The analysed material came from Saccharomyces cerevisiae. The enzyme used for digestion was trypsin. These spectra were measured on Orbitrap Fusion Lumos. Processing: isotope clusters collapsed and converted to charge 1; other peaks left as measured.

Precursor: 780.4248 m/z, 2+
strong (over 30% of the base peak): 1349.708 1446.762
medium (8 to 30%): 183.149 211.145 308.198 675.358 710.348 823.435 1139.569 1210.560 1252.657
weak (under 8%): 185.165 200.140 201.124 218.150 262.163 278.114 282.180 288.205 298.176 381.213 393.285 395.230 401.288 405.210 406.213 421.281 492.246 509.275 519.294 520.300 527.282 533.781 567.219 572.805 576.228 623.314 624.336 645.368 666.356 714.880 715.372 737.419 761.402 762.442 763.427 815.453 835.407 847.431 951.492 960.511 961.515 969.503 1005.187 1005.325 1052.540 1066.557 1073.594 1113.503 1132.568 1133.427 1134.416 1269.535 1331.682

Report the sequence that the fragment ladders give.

Precursor neutral mass is 1558.835 Da (m/z 780.4248, charge state 2+).

y ions, from the C-terminus, starting at water plus a proton (19.018):
y2 218.150: +199.132 = possibly A + K (order not shown)
y3 381.213: +163.063 = Y
y4 509.275: +128.062 = Q
y5 623.314: +114.039 = N
y6 710.348: +87.034 = S
y7 823.435: +113.087 = L/I
y8 951.492: +128.057 = Q
y9 1052.540: +101.048 = T
y10 1139.569: +87.029 = S
y11 1252.657: +113.088 = L/I
y12 1349.708: +97.051 = P
y13 1446.762: +97.054 = P
Whole peptide (MH+) minus the last y ion: 113.08 = L/I

b ladder, starting at 1.007 for a proton, read from the N-terminus:
b2 211.145: +210.138 = possibly L/I + P (order not shown)
b3 308.198: +97.053 = P
b4 421.281: +113.083 = L/I
b ion 737.419: +316.138 = a stretch of undetermined residues

Reading, N- to C-terminus: LPPLSTQLSNQY[199.132] (unresolved stretches are given as masses). L = Leu or Ile.

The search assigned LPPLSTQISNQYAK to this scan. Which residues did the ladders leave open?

199.132 = AK (calculated 199.132)
Its calculated mass is 1558.836 Da, and the precursor gives 1558.835.

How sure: 99%
Fragment matches:
- 183.149: a(2)
- 200.140: y(2)-18
- 201.124: y(2)-17
- 211.145: b(2)
- 218.150: y(2)
- 298.176: internal PLS
- 308.198: b(3)
- 381.213: y(3)
- 393.285: a(4)
- 395.230: internal PPLS
- 421.281: b(4)
- 492.246: y(4)-17
- 509.275: y(4)
- 527.282: internal PLSTQ
- 623.314: y(5)
- 624.336: internal PPLSTQ
- 666.356: y(12)-18(2+)
- 675.358: y(12)(2+)
- 710.348: y(6)
- 714.880: y(13)-18(2+)
- 715.372: y(13)-17(2+)
- 737.419: b(7)
- 823.435: y(7)
- 951.492: y(8)
- 1052.540: y(9)
- 1139.569: y(10)
- 1252.657: y(11)
- 1349.708: y(12)
- 1446.762: y(13)